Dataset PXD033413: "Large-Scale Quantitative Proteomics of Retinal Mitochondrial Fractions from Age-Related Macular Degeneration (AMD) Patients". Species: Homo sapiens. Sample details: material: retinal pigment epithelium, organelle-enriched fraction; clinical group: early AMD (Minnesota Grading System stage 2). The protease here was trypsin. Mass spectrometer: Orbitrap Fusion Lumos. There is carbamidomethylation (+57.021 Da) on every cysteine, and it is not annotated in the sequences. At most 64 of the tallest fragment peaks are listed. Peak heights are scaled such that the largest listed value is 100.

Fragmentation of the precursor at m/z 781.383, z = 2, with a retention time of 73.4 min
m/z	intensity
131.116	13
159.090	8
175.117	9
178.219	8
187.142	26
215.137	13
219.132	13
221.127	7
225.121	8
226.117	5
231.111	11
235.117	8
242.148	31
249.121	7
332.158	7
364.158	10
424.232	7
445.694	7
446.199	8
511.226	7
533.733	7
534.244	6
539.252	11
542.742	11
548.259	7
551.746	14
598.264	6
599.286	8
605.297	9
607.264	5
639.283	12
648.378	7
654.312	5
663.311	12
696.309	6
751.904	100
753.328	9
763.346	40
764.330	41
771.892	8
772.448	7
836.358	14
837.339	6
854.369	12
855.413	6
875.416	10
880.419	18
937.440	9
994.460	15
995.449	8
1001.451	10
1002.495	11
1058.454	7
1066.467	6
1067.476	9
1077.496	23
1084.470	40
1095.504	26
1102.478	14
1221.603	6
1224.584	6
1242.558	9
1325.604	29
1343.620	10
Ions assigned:
| m/z | ion |
|---|---|
| 219.132 | y2 |
| 242.148 | b2 |
| 605.297 | b5 |
| 880.419 | b7 |
| 937.440 | b8 |
| 994.460 | b9 |
| 1095.504 | b10 |
| 548.259 | b10²⁺ |
| 1343.620 | b12 |
| 225.121 | b2-NH3 |
| 1077.496 | b10-H2O |
| 539.252 | b10-H2O²⁺ |
| 1325.604 | b12-H2O |
| 663.311 | b12-H2O²⁺ |
| 364.158 | internal PHE |
| 511.226 | internal PHEF |
| 639.283 | internal PHEFQ |
Match: LQPHEFQGGTFTIS
P(correct): 99%
Modified residues: none; Calculated mass: 1560.7573 Da; Matched intensity: 30%; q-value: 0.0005; Protein match: Dihydrolipoyllysine-residue acetyltransferase component of pyruvate dehydrogenase complex, mitochondrial (DLAT, P10515); Organism: Homo sapiens; Precursor neutral mass: 1560.751 Da; Specificity: one end was not made by the enzyme